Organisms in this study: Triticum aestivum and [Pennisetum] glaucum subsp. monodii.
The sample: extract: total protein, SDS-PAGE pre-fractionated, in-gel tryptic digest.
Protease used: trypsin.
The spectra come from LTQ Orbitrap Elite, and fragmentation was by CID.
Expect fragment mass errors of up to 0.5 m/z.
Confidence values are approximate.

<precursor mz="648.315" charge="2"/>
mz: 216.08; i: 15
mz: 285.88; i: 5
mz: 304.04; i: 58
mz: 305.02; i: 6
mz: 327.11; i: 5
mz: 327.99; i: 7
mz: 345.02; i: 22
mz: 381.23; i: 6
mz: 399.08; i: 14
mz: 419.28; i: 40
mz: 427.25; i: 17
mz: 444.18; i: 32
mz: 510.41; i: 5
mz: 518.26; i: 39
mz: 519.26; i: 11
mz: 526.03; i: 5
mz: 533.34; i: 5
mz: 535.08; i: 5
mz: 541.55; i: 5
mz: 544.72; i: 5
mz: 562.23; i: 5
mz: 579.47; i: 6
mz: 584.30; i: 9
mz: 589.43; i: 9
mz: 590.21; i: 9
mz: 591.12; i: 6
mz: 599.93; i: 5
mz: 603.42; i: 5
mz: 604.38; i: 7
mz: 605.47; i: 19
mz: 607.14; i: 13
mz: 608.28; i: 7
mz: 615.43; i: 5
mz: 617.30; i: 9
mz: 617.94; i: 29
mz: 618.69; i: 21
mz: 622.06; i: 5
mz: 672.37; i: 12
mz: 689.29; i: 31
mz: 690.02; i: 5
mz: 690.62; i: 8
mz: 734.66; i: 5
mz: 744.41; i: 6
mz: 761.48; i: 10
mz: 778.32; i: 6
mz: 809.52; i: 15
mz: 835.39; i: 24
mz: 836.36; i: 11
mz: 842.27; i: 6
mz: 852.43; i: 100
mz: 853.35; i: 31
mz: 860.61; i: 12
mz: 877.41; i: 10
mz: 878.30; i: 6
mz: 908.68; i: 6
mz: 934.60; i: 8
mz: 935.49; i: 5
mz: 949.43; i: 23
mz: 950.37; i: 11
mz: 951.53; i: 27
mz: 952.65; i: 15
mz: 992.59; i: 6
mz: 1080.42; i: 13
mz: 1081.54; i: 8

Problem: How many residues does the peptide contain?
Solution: 10 residues long.

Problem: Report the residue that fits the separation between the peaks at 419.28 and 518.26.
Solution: The match is valine (V): gap 98.98, residue mass 99.07.

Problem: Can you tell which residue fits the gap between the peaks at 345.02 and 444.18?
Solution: Observed 99.16, residue mass 99.07, matched to valine (V).

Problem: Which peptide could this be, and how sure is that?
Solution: TNEVYK[+43.0058]VDER
Assignment confidence: 90%

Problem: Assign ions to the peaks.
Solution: 216.08 (b2) | 304.04 (y2) | 327.11 (b3-H2O) | 327.99 (b3-NH3) | 345.02 (b3) | 419.28 (y3) | 427.25 (b4-NH3) | 444.18 (b4) | 518.26 (y4) | 519.26 (y4 M+1) | 607.14 (b5) | 672.37 (y5-NH3) | 689.29 (y5) | 778.32 (b6) | 835.39 (y6-NH3) | 836.36 (y6-NH3 M+1) | 852.43 (y6) | 853.35 (y6 M+1) | 877.41 (b7) | 878.30 (b7 M+1) | 951.53 (y7) | 952.65 (y7 M+1) | 992.59 (b8) | 1080.42 (y8) | 1081.54 (y8 M+1)

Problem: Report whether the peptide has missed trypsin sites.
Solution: Missed sites: 0.